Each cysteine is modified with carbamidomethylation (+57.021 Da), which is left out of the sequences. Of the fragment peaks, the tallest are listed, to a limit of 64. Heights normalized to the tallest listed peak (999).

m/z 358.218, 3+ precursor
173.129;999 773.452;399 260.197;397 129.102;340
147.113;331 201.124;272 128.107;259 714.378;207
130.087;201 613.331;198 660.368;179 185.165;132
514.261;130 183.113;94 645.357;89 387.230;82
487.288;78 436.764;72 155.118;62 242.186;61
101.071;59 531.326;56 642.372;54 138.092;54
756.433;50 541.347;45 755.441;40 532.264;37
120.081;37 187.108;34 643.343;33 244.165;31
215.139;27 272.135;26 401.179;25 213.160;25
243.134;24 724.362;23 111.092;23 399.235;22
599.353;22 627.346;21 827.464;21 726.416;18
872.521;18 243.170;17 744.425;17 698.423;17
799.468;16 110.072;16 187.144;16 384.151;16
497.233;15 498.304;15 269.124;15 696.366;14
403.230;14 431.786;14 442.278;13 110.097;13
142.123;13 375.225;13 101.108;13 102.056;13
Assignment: VTVIERDLK
Confidence in the match: 99%
Elemental formula: C47H85N13O15
Monoisotopic mass: 1071.6288 Da
Share of listed intensity explained: 74%
Bond coverage: 8 of 8
Protein: Squalene monooxygenase (SQLE, Q14534)
Residues: 149-157
Taxon: Homo sapiens
Neutral mass: 1071.632 Da
Fragment annotation: [(147.113, "y1"), (260.197, "y2"), (375.225, "y3"), (531.326, "y4"), (660.368, "y5"), (773.452, "y6"), (387.230, "y6++"), (872.521, "y7"), (436.764, "y7++"), (487.288, "y8++"), (201.124, "b2"), (698.423, "b6"), (129.102, "y1-H2O"), (130.087, "y1-NH3"), (242.186, "y2-H2O"), (243.170, "y2-NH3"), (643.343, "y5-NH3"), (755.441, "y6-H2O"), (756.433, "y6-NH3"), (183.113, "b2-H2O"), (173.129, "a2"), (185.165, "internal VI-CO"), (213.160, "internal VI"), (215.139, "internal IE-CO"), (243.134, "internal IE"), (272.135, "internal RD"), (399.235, "internal IER"), (401.179, "internal ERD"), (498.304, "internal VIER"), (514.261, "internal IERD"), (101.108, "Imm-K"), (102.056, "Imm-E")]

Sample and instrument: In terms of species, the sample is from Homo sapiens. The sample was digested using trypsin. Fragmentation mode: HCD.